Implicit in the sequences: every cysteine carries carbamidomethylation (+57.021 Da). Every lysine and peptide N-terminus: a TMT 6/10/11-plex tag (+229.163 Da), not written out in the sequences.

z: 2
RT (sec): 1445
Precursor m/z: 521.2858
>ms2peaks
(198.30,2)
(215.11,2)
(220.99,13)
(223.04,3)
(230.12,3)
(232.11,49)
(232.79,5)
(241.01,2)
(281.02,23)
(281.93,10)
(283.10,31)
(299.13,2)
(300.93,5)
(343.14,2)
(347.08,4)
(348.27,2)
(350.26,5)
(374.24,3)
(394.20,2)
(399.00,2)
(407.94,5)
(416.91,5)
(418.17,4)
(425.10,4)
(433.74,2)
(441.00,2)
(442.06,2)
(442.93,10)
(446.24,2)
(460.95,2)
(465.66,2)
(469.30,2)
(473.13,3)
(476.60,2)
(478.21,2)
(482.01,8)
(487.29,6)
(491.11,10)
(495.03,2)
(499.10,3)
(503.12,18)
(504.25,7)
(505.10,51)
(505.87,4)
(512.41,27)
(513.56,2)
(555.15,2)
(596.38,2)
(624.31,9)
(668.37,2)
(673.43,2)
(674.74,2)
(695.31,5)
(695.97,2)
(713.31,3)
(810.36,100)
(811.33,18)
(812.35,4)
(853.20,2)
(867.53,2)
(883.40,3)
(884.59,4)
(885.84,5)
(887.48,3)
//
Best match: GSLHAN[+0.9840]GR
Confidence: secure
Modified residues: deamidation on N6 | Elemental formula: C40[13C]4H73N14[15N]O14 | Calculated mass: 1040.5566 Da | Precursor error: +0.4 ppm | Matched intensity: 44% | Bond coverage: 6 of 7 | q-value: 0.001 | Observed mass: 1040.557 Da | Order not shown by the fragments: G1-S2
Explained peaks: y2 (232.11) | y3 (347.08) | y4 (418.17) | y6 (668.37) | b2 (374.24) | b3 (487.29) | b4 (624.31) | b5 (695.31) | b6 (810.36) | b7 (867.53) | b3-H2O (469.30) | parent-H2O^2 (512.41) | b6+i (811.33)

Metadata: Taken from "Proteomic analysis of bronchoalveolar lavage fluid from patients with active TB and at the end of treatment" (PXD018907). Sampled organism(s): Homo sapiens. Recorded for this sample: material: bronchoalveolar lavage fluid supernatant; mixed groups: active TB pretreatment and end of treatment in one TMT set; extract: albumin and IgG depleted, C18 StageTip fractionated peptides; fraction: fraction 2. Digestion was done with trypsin. Acquisition details: instrument Orbitrap Fusion Lumos, fragmentation CID. Fragment masses are of low resolution, good to about 0.5 m/z.